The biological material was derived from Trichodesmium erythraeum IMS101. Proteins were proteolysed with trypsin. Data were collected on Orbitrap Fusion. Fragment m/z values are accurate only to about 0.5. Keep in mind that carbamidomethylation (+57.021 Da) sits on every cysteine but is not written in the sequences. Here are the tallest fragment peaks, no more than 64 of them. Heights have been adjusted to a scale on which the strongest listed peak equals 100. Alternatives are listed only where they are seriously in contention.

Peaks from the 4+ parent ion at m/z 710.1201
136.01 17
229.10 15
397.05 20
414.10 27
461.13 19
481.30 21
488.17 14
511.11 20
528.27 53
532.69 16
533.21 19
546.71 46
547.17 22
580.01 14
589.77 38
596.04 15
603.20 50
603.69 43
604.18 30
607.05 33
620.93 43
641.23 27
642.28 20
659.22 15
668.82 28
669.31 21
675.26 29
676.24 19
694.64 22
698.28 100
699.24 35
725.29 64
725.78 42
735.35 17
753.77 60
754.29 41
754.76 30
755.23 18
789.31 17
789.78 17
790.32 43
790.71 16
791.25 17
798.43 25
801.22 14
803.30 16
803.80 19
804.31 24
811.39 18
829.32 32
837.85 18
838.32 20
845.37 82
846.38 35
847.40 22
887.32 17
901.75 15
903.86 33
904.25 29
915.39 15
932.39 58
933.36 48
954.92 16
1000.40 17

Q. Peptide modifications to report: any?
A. No, none to report.

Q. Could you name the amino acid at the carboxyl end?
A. Arginine (R).

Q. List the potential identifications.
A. IREELPGCHIMLGVSNVSFGLNPAAR
Conf.: firm, 99%

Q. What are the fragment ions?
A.
  229.10 y(2)-NH3
  414.10 y(4)
  511.11 b(4)-NH3 or y(5)-NH3
  528.27 y(5) or b(4)
  546.71 b(9) 2+
  603.69 b(10) 2+
  641.23 y(6) or b(5)
  668.82 b(11) 2+
  698.28 y(7)
  699.24 y(7) iso1
  725.29 b(12) 2+
  753.77 b(13) 2+
  803.80 b(14) 2+
  837.85 b(15)-H2O 2+
  845.37 y(8)
  846.38 y(8) iso1
  903.86 b(16) 2+
  915.39 y(9)-NH3
  932.39 y(9)

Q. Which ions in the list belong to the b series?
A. b9, b10, b11, b12, b13, b14 and b16.

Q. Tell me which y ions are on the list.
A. y4, y7, y8 and y9.

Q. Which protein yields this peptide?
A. Methionine synthase (Tery_1073, Q116Y2), residues 530 to 555.